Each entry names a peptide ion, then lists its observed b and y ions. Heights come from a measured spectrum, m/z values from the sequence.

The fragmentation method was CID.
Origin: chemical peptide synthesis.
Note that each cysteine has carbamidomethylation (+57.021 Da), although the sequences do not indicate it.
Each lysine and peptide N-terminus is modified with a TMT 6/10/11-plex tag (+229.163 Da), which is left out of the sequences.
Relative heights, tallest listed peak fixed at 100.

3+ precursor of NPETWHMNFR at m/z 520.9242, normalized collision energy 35
1) 175.119 = 3.0 y1
2) 322.187 = 4.0 y2
3) 344.213 = 20.0 b1
4) 352.668 = 76.0 y5^2
5) 436.230 = 29.0 y3
6) 441.266 = 2.0 b2
7) 445.708 = 23.0 y6^2
8) 496.232 = 34.0 y7^2
9) 497.751 = 40.0 b6^2
10) 563.271 = 9.0 b7^2
11) 567.271 = 100.0 y4
12) 570.308 = 42.0 b3
13) 609.280 = 12.0 y9^2
14) 620.293 = 11.0 b8^2
15) 671.356 = 50.0 b4
16) 693.827 = 14.0 b9^2
17) 704.330 = 65.0 y5
18) 857.435 = 36.0 b5
19) 890.409 = 10.0 y6
20) 991.457 = 6.0 y7

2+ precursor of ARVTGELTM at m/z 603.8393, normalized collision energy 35
1) 251.106 = 16.7 y2
2) 301.207 = 2.4 b1
3) 329.216 = 4.8 b4^2
4) 357.727 = 4.8 b5^2
5) 364.190 = 1.2 y3
6) 422.248 = 71.4 b6^2
7) 453.739 = 1.2 y8^2
8) 457.308 = 7.1 b2
9) 478.790 = 45.2 b7^2
10) 493.233 = 3.6 y4
11) 529.314 = 100.0 b8^2
12) 550.254 = 3.6 y5
13) 556.377 = 2.4 b3
14) 657.424 = 2.4 b4
15) 714.446 = 2.4 b5
16) 843.489 = 27.4 b6
17) 906.471 = 1.2 y8
18) 956.573 = 32.2 b7
19) 1057.620 = 7.1 b8

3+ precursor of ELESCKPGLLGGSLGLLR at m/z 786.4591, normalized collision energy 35
1) 229.658 = 1.0 y4^2
2) 288.203 = 3.0 y2
3) 329.716 = 7.0 y6^2
4) 358.227 = 5.0 y7^2
5) 359.213 = 17.0 b1
6) 386.737 = 1.0 y8^2
7) 443.279 = 4.0 y9^2
8) 458.309 = 15.0 y4
9) 472.297 = 13.0 b2
10) 499.821 = 3.0 y10^2
11) 528.332 = 4.0 y11^2
12) 571.393 = 12.0 y5
13) 576.859 = 3.0 y12^2
14) 601.339 = 30.0 b3
15) 603.334 = 100.0 b6^2
16) 651.860 = 28.0 b7^2
17) 658.425 = 10.0 y6
18) 680.371 = 31.0 b8^2
19) 688.371 = 12.0 b4
20) 715.446 = 27.0 y7
21) 736.913 = 58.0 b9^2
22) 755.488 = 25.0 y13^2
23) 772.468 = 53.0 y8
24) 793.455 = 12.0 b10^2
25) 821.966 = 12.0 b11^2
26) 835.503 = 12.0 y14^2
27) 848.402 = 11.0 b5
28) 850.476 = 14.0 b12^2
29) 879.019 = 46.0 y15^2
30) 885.552 = 49.0 y9
31) 893.992 = 28.0 b13^2
32) 943.540 = 29.0 y16^2
33) 950.534 = 6.0 b14^2
34) 979.045 = 73.0 b15^2
35) 998.636 = 14.0 y10
36) 1000.082 = 37.0 y17^2
37) 1035.587 = 55.0 b16^2
38) 1055.657 = 20.0 y11
39) 1092.129 = 58.0 b17^2
40) 1152.710 = 74.0 y12
41) 1205.660 = 11.0 b6
42) 1472.818 = 1.0 b9

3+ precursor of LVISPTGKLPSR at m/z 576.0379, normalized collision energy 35
1) 175.119 = 4.0 y1
2) 343.254 = 33.0 b1
3) 359.204 = 14.0 y3
4) 415.276 = 4.0 y5^2
5) 442.323 = 36.0 b2
6) 443.787 = 15.0 y6^2
7) 472.288 = 7.0 y4
8) 494.311 = 3.0 y7^2
9) 542.837 = 36.0 y8^2
10) 555.407 = 32.0 b3
11) 586.353 = 33.0 y9^2
12) 627.913 = 33.0 b8^2
13) 642.439 = 67.0 b4
14) 684.455 = 88.0 b9^2
15) 692.430 = 100.0 y11^2
16) 732.981 = 1.0 b10^2
17) 776.497 = 31.0 b11^2
18) 840.539 = 3.0 b6
19) 886.567 = 4.0 y6
20) 987.615 = 2.0 y7
21) 1084.668 = 9.0 y8
22) 1171.700 = 6.0 y9
23) 1284.784 = 2.0 y10

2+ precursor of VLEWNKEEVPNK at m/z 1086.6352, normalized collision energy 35
1) 329.239 = 3.0 b1
2) 376.276 = 13.0 y1
3) 442.323 = 5.0 b2
4) 490.319 = 3.0 y2
5) 571.365 = 18.0 b3
6) 587.371 = 100.0 y3
7) 651.395 = 3.0 y7^2
8) 679.398 = 4.0 b7^2
9) 686.440 = 24.0 y4
10) 708.417 = 2.0 y8^2
11) 743.919 = 14.0 b8^2
12) 757.445 = 7.0 b4
13) 793.453 = 12.0 b9^2
14) 801.456 = 24.0 y9^2
15) 815.482 = 12.0 y5
16) 841.980 = 1.0 b10^2
17) 865.978 = 8.0 y10^2
18) 871.488 = 6.0 b5
19) 899.001 = 8.0 b11^2
20) 922.520 = 21.0 y11^2
21) 944.525 = 10.0 y6
22) 1228.745 = 12.0 b6
23) 1301.783 = 11.0 y7
24) 1357.788 = 20.0 b7
25) 1415.826 = 10.0 y8
26) 1486.831 = 55.0 b8
27) 1585.899 = 96.0 b9
28) 1601.905 = 14.0 y9
29) 1730.948 = 6.0 y10
30) 1796.995 = 6.0 b11
31) 1844.032 = 6.0 y11

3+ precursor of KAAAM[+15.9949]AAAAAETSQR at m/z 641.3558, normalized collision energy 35
1) 365.255 = 2.0 b3^2
2) 400.773 = 2.0 b4^2
3) 474.291 = 3.0 b5^2
4) 491.257 = 3.0 y4
5) 509.810 = 4.0 b6^2
6) 545.328 = 4.0 b7^2
7) 580.847 = 6.0 b8^2
8) 616.365 = 4.0 b9^2
9) 620.300 = 100.0 y5
10) 651.884 = 1.0 b10^2
11) 691.337 = 4.0 y6
12) 716.405 = 4.0 b11^2
13) 762.374 = 4.0 y7
14) 833.411 = 4.0 y8
15) 904.448 = 2.0 y9
16) 975.485 = 2.0 y10

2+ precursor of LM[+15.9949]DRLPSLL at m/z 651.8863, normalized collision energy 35
1) 245.186 = 4.0 y2
2) 343.254 = 16.0 b1
3) 349.732 = 14.0 y6^2
4) 381.212 = 12.0 b4^2
5) 407.245 = 2.0 y7^2
6) 429.271 = 21.0 y4
7) 437.755 = 10.0 b5^2
8) 480.763 = 4.0 y8^2
9) 486.281 = 5.0 b6^2
10) 490.290 = 5.0 b2
11) 529.797 = 27.0 b7^2
12) 542.355 = 17.0 y5
13) 586.339 = 82.0 b8^2
14) 605.317 = 58.0 b3
15) 698.456 = 100.0 y6
16) 761.418 = 6.0 b4
17) 813.483 = 7.0 y7
18) 874.502 = 9.0 b5
19) 960.518 = 13.0 y8
20) 1058.587 = 3.0 b7

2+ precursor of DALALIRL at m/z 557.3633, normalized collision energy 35
1) 345.197 = 30.8 b1
2) 416.234 = 15.4 b2
3) 491.816 = 100.0 b7^2
4) 529.318 = 23.1 b3
5) 585.408 = 15.4 y5
6) 600.355 = 46.1 b4
7) 698.492 = 15.4 y6
8) 713.440 = 84.6 b5
9) 769.529 = 46.1 y7
10) 826.524 = 38.5 b6

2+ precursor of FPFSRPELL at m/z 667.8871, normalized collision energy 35
1) 245.186 = 1.0 y2
2) 377.239 = 38.0 b1
3) 432.750 = 17.0 b5^2
4) 471.281 = 7.0 y4
5) 474.291 = 1.0 b2
6) 479.771 = 1.0 y8^2
7) 481.276 = 3.0 b6^2
8) 545.798 = 49.0 b7^2
9) 602.340 = 18.0 b8^2
10) 621.360 = 7.0 b3
11) 627.382 = 2.0 y5
12) 708.392 = 5.0 b4
13) 714.414 = 5.0 y6
14) 861.483 = 3.0 y7
15) 864.493 = 5.0 b5
16) 958.536 = 100.0 y8

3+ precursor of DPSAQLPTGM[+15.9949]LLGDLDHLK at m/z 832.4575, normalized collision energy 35
1) 313.713 = 13.3 y3^2
2) 345.197 = 26.7 b1
3) 376.276 = 40.0 y1
4) 427.768 = 13.3 y5^2
5) 489.360 = 33.3 y2
6) 513.793 = 13.3 y7^2
7) 570.335 = 6.7 y8^2
8) 600.319 = 13.3 b4
9) 626.419 = 40.0 y3
10) 700.394 = 6.7 y10^2
11) 728.378 = 66.7 b5
12) 741.446 = 33.3 y4
13) 841.462 = 100.0 b6
14) 854.530 = 20.0 y5
15) 884.497 = 6.7 y14^2
16) 969.557 = 20.0 y6
17) 1004.006 = 26.7 b17^2
18) 1026.578 = 73.3 y7
19) 1027.561 = 33.3 y17^2
20) 1039.562 = 6.7 b8
21) 1060.548 = 26.7 b18^2
22) 1076.088 = 40.0 y18^2
23) 1096.584 = 6.7 b9
24) 1139.662 = 26.7 y8
25) 1252.746 = 6.7 y9